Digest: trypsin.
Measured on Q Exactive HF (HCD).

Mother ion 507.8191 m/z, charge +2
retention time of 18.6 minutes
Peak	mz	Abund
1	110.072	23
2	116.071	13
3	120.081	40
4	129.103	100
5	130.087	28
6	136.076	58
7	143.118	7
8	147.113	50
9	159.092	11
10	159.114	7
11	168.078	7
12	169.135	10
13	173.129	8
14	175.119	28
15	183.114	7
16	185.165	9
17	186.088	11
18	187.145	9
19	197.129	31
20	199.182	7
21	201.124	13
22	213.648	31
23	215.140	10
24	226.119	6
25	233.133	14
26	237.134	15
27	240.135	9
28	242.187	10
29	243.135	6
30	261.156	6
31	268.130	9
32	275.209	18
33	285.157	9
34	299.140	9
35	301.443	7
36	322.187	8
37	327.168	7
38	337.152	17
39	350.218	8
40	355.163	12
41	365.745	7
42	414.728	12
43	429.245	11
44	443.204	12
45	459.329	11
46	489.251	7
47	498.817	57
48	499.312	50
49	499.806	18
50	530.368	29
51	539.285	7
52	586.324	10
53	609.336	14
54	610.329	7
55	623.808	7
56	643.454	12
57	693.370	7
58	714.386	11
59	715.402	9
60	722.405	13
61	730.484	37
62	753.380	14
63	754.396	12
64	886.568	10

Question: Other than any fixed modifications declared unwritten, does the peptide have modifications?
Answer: Negative.

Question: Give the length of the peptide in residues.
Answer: 10 residues long.

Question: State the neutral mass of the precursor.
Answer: 1013.624 Da, the result of (m/z minus 1.00728) times 2.

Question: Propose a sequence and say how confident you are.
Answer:
1. QGVSLAALKK, almost certain, 99%

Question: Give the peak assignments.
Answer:
| m/z | ion |
|---|---|
| 129.103 | y1-H2O |
| 130.087 | y1-NH3 |
| 147.113 | y1 |
| 168.078 | b2-H2O |
| 186.088 | b2 |
| 268.130 | b3-NH3 |
| 275.209 | y2 |
| 285.157 | b3 |
| 355.163 | b4-NH3 |
| 365.745 | y7++ |
| 459.329 | y4 |
| 498.817 | parent-H2O++ |
| 499.312 | parent-NH3++ |
| 530.368 | y5 |
| 539.285 | b6-NH3 |
| 609.336 | b7-H2O |
| 610.329 | b7-NH3 |
| 643.454 | y6 |
| 730.484 | y7 |
| 886.568 | y9 |